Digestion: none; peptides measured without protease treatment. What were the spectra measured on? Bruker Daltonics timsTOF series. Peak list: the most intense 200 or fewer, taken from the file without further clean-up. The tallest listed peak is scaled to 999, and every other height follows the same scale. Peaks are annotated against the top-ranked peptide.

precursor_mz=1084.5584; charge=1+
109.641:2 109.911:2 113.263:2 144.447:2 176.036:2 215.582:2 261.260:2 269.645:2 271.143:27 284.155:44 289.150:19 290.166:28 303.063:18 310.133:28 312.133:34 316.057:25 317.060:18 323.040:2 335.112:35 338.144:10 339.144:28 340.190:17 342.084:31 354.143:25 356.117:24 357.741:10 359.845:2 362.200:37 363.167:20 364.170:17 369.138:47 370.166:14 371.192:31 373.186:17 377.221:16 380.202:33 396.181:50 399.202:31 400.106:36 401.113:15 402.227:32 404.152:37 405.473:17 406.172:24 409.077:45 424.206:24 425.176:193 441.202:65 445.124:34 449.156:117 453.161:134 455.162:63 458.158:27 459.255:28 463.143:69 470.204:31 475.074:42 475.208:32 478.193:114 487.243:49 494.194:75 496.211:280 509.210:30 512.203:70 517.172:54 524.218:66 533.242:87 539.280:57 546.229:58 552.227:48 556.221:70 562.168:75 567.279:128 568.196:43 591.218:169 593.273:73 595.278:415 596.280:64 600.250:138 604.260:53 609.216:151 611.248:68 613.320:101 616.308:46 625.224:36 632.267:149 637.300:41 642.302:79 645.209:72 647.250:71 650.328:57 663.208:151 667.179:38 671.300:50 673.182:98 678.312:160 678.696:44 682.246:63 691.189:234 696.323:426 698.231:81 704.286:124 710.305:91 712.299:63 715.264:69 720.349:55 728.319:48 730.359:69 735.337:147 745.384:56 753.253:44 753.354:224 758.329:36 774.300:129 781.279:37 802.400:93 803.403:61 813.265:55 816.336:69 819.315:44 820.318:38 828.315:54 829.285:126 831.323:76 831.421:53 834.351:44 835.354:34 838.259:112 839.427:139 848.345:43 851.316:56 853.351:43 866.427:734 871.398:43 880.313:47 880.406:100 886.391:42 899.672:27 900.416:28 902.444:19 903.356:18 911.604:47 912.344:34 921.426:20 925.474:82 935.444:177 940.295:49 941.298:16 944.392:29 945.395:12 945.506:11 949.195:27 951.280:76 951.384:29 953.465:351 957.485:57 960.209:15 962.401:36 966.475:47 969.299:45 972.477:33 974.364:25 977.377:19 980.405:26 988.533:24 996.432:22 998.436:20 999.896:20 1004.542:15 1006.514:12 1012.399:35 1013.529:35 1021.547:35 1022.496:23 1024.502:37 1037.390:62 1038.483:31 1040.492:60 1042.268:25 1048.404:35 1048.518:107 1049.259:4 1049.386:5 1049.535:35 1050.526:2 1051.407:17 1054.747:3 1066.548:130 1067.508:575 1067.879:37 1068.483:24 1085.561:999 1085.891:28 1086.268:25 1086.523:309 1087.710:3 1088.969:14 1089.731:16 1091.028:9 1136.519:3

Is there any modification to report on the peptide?
None.

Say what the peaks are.
y10 = 1013.529; b3 = 338.144; b4 = 425.176; b5 = 496.211; b6 = 595.278; b7 = 696.323; b8 = 753.354; b9 = 866.427; b10 = 953.465; b5-H2O = 478.193; b7-H2O = 678.312; b8-H2O = 735.337; b10-H2O = 935.444; a6 = 567.279; a10 = 925.474; p-H2O = 1066.548; p-NH3 = 1067.508; internal-HES = 354.143; b6 M+1 = 596.280

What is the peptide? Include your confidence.
AHESAVTGLSL (prob. 0.99)

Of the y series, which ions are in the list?
y10.

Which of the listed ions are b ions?
b3, b4, b5, b6, b7, b8, b9 and b10.

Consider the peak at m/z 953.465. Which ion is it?
The peak at m/z 953.465 comes from b10, that is, the first 10 residues (AHESAVTGLS), charge 1+.